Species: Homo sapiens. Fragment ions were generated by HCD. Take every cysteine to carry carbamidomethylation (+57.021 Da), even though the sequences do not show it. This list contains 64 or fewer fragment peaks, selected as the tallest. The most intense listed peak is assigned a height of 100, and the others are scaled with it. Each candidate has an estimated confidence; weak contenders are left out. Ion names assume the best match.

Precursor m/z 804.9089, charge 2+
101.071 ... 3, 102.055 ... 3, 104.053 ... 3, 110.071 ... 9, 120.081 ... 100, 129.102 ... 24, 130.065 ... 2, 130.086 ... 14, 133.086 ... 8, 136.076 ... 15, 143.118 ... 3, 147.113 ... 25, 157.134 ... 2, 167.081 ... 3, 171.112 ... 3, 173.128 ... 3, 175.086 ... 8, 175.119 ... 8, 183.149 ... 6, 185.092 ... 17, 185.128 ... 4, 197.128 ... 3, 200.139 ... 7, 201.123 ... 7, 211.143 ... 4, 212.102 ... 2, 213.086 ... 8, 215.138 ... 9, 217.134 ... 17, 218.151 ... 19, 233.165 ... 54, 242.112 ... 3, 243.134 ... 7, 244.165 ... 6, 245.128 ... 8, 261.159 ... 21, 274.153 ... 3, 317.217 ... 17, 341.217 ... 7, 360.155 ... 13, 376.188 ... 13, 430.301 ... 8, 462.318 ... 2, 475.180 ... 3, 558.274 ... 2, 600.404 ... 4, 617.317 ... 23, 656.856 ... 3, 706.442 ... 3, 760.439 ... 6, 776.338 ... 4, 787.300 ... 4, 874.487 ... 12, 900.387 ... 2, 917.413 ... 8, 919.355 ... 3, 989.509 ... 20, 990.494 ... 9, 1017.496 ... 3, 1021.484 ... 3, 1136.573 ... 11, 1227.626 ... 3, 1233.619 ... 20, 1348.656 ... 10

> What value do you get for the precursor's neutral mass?
Taking the proton mass 1.00728 off the m/z and then multiplying by 2 gives 1607.803 Da.

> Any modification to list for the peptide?
No.

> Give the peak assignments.
- 120.081: Imm-F
- 129.102: y(1)-H2O
- 130.086: y(1)-NH3
- 143.118: internal GL-CO
- 147.113: y(1)
- 171.112: internal GL
- 185.092: internal DP-CO
- 200.139: y(2)-H2O
- 201.123: y(2)-NH3
- 213.086: internal DP
- 217.134: internal PF-CO
- 218.151: y(2)
- 233.165: a(2)
- 245.128: internal PF
- 261.159: b(2)
- 317.217: y(3)
- 360.155: internal DPF
- 376.188: b(3)
- 430.301: y(4)
- 475.180: internal DPFD
- 600.404: y(6)
- 617.317: y(11)^2+
- 760.439: y(7)
- 874.487: y(8)
- 989.509: y(9)
- 1136.573: y(10)
- 1233.619: y(11)
- 1348.656: y(12)

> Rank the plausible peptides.
FLDPFDNCGLIVAK [very strong]

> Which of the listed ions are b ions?
b2 and b3.

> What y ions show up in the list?
y1, y2, y3, y4, y6, y7, y8, y9, y10, y11 and y12.

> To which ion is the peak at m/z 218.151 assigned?
The peak at m/z 218.151 comes from y(2), that is, the last 2 residues (AK), charge 1+.